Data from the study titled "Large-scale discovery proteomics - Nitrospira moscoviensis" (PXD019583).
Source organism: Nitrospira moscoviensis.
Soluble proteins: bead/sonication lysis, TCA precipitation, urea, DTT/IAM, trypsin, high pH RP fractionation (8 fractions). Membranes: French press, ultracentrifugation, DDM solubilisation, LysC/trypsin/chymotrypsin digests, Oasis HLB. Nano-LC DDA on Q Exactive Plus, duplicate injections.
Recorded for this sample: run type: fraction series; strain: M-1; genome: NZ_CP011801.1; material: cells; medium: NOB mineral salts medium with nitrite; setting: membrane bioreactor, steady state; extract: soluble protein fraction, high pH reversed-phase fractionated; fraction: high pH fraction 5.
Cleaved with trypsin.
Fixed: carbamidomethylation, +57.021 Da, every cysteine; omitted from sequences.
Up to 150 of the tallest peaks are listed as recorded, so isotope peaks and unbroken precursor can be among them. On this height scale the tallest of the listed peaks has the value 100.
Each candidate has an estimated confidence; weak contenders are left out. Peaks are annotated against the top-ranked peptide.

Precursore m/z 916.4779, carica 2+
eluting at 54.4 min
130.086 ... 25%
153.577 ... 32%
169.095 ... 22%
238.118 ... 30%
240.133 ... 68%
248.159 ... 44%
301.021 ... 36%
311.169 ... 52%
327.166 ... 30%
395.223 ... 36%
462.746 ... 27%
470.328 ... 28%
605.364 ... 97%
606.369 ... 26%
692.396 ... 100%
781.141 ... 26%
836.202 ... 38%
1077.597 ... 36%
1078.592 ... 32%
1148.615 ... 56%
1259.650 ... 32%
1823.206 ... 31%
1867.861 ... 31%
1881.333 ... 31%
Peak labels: y1-NH3 (130.086); internal PA (169.095); internal PAA (240.133); y2 (248.159); internal PAAA (311.169); internal SPAA (327.166); y3 (395.223); y5 (605.364); y5 iso1 (606.369); y6 (692.396); y10 (1077.597); y10 iso1 (1078.592); y11 (1148.615); y12-NH3 (1259.650)
Assignment: ASSPAAAQAGQTVSPLFTK - 0.90
Elemental formula: C80H130N22O27
Precursor error: -3.5 ppm
Explained intensity: 68%
Bond coverage: 6 of 18
From protein: Nitrogen assimilation regulatory protein NtrX (ntrX, A0A0K2G9K9)
Species: Nitrospira moscoviensis
Measured neutral mass: 1830.941 Da